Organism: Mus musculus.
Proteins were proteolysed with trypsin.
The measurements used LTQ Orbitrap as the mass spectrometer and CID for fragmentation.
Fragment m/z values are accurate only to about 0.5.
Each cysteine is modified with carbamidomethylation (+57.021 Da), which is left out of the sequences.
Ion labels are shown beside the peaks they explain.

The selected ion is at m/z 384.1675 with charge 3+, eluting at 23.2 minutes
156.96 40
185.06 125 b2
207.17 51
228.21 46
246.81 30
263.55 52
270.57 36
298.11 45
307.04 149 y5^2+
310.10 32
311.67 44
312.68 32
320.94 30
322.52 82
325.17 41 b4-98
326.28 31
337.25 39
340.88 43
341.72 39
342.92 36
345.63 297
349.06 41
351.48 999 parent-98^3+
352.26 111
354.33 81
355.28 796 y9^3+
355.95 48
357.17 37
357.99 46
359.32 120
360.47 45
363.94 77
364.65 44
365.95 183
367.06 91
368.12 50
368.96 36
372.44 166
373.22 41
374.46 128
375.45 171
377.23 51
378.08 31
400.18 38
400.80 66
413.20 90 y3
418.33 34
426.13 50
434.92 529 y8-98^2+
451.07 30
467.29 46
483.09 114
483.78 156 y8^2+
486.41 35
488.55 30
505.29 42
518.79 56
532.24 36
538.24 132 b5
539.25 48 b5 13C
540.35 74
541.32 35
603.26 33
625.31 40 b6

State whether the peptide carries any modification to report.
Yes, it carries phosphorylation on S3.

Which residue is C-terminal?
R, arginine.

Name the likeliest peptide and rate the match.
1) SPS(+79.97)ADSIHTR: 0.98

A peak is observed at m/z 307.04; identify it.
m/z 307.04 is y5^2+: the last 5 residues (SIHTR), charge 2+.

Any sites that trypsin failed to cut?
No missed cleavages.